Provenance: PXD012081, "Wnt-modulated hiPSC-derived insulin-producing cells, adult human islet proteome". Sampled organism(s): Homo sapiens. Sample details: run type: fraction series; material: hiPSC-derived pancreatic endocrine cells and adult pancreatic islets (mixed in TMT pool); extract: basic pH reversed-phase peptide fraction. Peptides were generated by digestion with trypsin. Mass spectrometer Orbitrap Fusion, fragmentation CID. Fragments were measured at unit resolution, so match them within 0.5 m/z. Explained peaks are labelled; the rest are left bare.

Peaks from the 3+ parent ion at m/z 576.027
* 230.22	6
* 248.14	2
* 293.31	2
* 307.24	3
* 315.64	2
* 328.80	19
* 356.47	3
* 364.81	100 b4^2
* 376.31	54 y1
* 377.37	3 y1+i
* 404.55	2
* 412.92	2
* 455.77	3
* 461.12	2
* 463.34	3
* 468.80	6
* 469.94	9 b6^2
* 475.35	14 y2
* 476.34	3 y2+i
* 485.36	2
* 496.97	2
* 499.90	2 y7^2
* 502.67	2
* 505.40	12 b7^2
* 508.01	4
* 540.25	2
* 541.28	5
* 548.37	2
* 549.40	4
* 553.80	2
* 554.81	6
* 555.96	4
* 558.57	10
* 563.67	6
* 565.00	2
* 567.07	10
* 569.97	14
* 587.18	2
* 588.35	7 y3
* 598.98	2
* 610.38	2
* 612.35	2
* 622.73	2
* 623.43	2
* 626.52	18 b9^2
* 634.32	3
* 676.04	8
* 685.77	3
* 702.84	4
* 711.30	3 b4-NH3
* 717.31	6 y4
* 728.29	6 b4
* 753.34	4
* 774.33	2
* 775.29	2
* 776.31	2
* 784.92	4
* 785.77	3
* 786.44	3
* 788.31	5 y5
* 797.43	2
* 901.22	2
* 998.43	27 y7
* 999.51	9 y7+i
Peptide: [+229.1629]-RVQDPLAELVK[+229.1629] (99%)
PTMs: a TMT 6/10/11-plex tag on the N-terminus and a TMT 6/10/11-plex tag on K11
Chemical formula: C72[13C]8H138N18[15N]2O21
Backbone bonds with an ion: 6 of 10
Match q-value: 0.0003
Protein match: S1 RNA-binding domain-containing protein 1 (SRBD1, Q8N5C6)
Protein positions: 661-671